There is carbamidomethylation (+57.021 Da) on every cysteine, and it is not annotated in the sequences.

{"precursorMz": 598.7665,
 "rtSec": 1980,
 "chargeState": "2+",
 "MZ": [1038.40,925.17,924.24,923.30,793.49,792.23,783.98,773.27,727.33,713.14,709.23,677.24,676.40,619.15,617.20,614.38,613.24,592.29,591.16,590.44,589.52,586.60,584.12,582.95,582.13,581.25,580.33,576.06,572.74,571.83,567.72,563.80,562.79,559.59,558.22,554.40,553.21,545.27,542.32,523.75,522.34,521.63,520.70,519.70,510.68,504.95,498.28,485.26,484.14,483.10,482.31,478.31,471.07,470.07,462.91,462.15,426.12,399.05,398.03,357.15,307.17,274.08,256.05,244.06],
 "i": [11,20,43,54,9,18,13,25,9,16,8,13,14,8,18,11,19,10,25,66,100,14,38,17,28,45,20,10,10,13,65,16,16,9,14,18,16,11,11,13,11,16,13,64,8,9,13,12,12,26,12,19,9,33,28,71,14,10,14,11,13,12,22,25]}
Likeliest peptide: ASDPLENYCK
Chance of being right: 0.99
Modifications: only the fixed ones; Formula: C50H77N13O19S; Theoretical neutral mass: 1195.5179 Da; Error: +0.4 ppm; Explained intensity: 36%
Fragment annotation:
y2 307.17
y3 470.07
y4 584.12
y5 713.14
y5²⁺ 357.15
y7 923.30
y7²⁺ 462.15
y8 1038.40
y8²⁺ 519.70
b3 274.08
b6 613.24
b7 727.33
b3-H2O 256.05
b7-H2O 709.23
precursor-H2O²⁺ 589.52
y3+i 471.07

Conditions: Protease for the digest: trypsin. Peptides were fragmented with CID. Fragment m/z values are accurate only to about 0.5.